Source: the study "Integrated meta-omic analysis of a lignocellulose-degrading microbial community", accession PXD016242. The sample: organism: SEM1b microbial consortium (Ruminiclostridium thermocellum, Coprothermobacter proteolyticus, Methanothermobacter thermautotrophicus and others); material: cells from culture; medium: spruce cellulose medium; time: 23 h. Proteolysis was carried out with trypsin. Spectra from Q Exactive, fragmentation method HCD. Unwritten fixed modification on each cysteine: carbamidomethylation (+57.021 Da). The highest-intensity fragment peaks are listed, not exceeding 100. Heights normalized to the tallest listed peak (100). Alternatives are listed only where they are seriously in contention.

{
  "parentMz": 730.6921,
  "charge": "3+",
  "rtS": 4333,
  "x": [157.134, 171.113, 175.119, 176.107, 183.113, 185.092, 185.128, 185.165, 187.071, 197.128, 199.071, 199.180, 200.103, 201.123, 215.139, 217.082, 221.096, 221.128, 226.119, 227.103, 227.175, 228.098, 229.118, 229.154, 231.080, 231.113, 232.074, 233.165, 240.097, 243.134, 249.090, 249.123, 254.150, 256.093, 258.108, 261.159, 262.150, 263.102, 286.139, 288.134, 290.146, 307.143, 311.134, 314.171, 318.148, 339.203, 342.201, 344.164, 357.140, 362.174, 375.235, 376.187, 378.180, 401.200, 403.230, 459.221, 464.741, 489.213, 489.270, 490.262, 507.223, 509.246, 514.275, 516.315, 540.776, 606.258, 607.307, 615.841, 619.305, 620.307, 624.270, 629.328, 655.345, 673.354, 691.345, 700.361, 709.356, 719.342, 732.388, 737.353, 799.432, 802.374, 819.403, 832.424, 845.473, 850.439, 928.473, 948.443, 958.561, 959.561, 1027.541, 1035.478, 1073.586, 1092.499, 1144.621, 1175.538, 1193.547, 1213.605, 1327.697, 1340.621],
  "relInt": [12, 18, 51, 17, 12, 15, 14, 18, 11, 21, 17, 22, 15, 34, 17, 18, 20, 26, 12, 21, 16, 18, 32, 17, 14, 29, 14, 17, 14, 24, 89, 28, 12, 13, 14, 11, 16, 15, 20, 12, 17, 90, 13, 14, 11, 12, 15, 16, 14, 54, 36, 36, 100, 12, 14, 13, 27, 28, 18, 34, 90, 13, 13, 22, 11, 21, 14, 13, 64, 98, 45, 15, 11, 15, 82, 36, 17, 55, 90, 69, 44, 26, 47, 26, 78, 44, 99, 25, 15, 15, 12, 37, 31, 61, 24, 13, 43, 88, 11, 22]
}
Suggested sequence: M[Oxidation]TLFDIIFTGSEQALEACK (prob. 99%)
Monoisotopic mass: 2189.0384 Da; Mass error: +7.3 ppm; Share of listed intensity explained: 60%; Cleavages seen: 16 of 18; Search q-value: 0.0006; Protein's organism: Tepidanaerobacter acetatoxydans
Peak labels: 307.143 [y2], 378.180 [y3], 507.223 [y4], 620.307 [y5], 691.345 [y6], 819.403 [y7], 948.443 [y8], 1035.478 [y9], 1092.499 [y10], 1193.547 [y11], 1340.621 [y12], 249.090 [b2], 362.174 [b3], 509.246 [b4], 624.270 [b5], 737.353 [b6], 850.439 [b7], 489.213 [y4-H2O], 802.374 [y7-NH3], 401.200 [y7-H2O^2], 1175.538 [y11-H2O], 185.092 [b2-CH4SO], 231.080 [b2-H2O], 344.164 [b3-H2O], 606.258 [b5-H2O], 673.354 [b6-CH4SO], 719.342 [b6-H2O], 832.424 [b7-H2O], 221.096 [a2], 709.356 [a6], 157.134 [internal AL-CO], 185.128 [internal AL], 197.128 [internal TL-H2O], 199.071 [internal SE-H2O], 199.180 [internal II-CO], 200.103 [internal QA], 201.123 [internal DI-CO], 215.139 [internal TL], 217.082 [internal SE], 221.128 [internal FT-CO], 227.175 [internal II], 229.118 [internal DI], 231.113 [internal FT-H2O], 232.074 [internal AC], 233.165 [internal LF-CO], 240.097 [internal EQ-H2O], 243.134 [internal LE], 249.123 [internal FT], 258.108 [internal EQ], 261.159 [internal LF], 263.102 [internal FD], 314.171 [internal ALE], 342.201 [internal DII], 376.187 [internal LFD], 489.270 [internal LFDI]